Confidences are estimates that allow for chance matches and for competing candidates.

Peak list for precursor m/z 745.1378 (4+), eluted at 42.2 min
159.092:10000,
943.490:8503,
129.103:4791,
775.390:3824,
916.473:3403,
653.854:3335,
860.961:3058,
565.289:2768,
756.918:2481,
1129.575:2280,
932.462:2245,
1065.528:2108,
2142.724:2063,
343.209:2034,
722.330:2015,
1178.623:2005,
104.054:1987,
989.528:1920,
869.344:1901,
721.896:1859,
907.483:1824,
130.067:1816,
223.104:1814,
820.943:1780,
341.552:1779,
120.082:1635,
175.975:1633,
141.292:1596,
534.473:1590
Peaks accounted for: 120.082 = Imm-F | 129.103 = y1-H2O | 159.092 = Imm-W | 565.289 = b9^2 | 653.854 = y11^2 | 775.390 = b6 | 860.961 = y14^2 | 916.473 = y15-NH3^2 | 943.490 = b8 | 1065.528 = y9 | 1129.575 = b9 | 1178.623 = y10
Call: VWREFGPAWQEWVKINNETFELAK
Estimated probability: 90%
Runners-up: none
Modifications: none
Chemical formula: C141H201N35O37
Calculated mass: 2976.4923 Da
Error: +10.0 ppm
Explained intensity: 60%
Cleavages seen: 7 of 23
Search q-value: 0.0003
Measured neutral mass: 2976.522 Da

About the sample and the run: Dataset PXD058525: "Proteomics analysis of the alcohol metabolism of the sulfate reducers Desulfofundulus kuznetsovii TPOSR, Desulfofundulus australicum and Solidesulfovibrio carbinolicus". Sample conditions: material: cells; genotype: wild type; treatment: electron donor: ethanol; dose: 20 mM; medium: sulfate basal medium with cobalt and vitamin B12; time: mid-exponential phase. Cleavage enzyme: trypsin. Instrument and fragmentation method: Orbitrap Exploris 480, HCD.